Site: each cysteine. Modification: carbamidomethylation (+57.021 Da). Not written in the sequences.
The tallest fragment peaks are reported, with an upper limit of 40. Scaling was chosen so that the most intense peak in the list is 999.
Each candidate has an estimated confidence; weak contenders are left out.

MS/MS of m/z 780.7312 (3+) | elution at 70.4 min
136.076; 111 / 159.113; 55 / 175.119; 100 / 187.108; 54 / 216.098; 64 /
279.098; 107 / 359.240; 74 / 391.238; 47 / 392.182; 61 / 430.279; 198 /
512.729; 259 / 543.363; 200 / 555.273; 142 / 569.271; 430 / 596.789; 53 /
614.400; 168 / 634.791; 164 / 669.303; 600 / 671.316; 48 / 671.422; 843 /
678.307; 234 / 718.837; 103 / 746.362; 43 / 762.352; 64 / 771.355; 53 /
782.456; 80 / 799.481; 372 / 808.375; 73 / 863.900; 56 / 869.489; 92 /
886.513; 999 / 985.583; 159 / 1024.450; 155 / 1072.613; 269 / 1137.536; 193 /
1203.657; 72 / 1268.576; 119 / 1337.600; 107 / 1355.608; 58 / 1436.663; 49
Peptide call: YDLAAHHSELMSVSQGAIAALR, probability 0.99
Modified residues: none | Intensity explained: 96% | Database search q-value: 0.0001 | Taxon: Danio rerio | Neutral mass: 2339.172 Da | Stretches of unproven order: Y1-D2, A4-H6, S8-E9, A20-L21
Ions assigned: [(175.12, "y1"), (359.24, "y3"), (430.28, "y4"), (543.36, "y5"), (614.40, "y6"), (671.42, "y7"), (799.48, "y8"), (886.51, "y9"), (985.58, "y10"), (1072.61, "y11"), (1203.66, "y12"), (279.10, "b2"), (392.18, "b3"), (671.32, "b6"), (808.38, "b7"), (1024.45, "b9"), (512.73, "b9++"), (1137.54, "b10"), (569.27, "b10++"), (1268.58, "b11"), (634.79, "b11++"), (1355.61, "b12"), (678.31, "b12++"), (771.36, "b14++"), (863.90, "b16++"), (782.46, "y8-NH3"), (869.49, "y9-NH3"), (1337.60, "b12-H2O"), (669.30, "b12-H2O++"), (1436.66, "b13-H2O"), (718.84, "b13-H2O++"), (762.35, "b14-H2O++"), (159.11, "int. SV-CO"), (187.11, "int. SV"), (216.10, "int. SQ"), (136.08, "immonium Y")]

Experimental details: Organism(s): Danio rerio. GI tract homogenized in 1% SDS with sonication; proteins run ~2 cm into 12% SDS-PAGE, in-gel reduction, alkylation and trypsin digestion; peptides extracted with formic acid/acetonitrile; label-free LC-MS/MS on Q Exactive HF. The protease used was trypsin. Instrument = Q Exactive HF; fragmentation = HCD.